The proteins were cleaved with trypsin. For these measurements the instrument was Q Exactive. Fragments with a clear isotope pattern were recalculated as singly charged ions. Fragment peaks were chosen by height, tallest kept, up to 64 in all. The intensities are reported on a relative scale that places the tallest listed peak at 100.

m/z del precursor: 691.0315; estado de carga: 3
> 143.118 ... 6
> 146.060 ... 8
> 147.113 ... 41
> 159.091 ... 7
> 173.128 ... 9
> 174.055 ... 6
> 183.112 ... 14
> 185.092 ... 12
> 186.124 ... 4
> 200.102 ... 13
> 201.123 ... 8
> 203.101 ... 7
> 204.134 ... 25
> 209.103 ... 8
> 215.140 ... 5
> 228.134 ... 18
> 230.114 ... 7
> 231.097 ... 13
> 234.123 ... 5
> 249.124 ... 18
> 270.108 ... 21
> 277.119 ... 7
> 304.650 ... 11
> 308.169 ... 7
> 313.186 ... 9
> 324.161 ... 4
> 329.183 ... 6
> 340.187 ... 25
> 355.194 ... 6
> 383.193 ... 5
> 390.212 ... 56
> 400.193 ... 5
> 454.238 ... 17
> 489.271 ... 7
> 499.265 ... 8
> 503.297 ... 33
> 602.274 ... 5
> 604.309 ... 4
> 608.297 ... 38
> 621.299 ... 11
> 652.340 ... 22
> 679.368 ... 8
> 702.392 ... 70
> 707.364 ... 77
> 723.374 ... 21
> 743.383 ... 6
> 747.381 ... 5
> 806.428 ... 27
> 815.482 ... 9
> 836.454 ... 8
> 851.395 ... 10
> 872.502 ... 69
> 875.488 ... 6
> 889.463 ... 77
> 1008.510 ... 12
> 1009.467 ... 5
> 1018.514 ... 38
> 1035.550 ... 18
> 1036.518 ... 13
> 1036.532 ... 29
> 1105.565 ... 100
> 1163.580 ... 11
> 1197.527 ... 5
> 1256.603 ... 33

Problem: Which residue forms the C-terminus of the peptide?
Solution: Residue: lysine (K).

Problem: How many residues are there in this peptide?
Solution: 18 residues in total.

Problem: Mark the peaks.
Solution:
y_1 +K 147.113
y_2 +G 204.134
y_3 +W 390.212
y_4 +L 503.297
y_6 +AQ 702.392
y_7 +I 815.482
y_8 +G 872.502
y_9 +Y 1035.550
b_2 +AH 209.103
b_3 +V 308.169
b_5 +HY 608.297
b_5++ 304.650
b_6 +V 707.364
b_7 +V 806.428
b_8++ +T 454.238
b_9 +E 1036.518
b_11 +YG 1256.603
y_2-H2O 186.124
b_8-H2O 889.463
b_9-H2O 1018.514
a_6 679.368
internal VT-CO 173.128
internal VT-H2O 183.112
internal AQ 200.102
internal VT 201.123
internal TE-CO 203.101
internal TE 231.097
internal IAQ 313.186
internal VHYV 499.265
W immonium 159.091

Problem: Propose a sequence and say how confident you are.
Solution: AHVHYVVTEYGIAQLWGK [99%]

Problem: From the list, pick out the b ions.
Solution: b2, b3, b5, b6, b7, b8, b9 and b11.

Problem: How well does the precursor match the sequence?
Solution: Referenced to the computed m/z of 691.0302, the error is +1.9 ppm.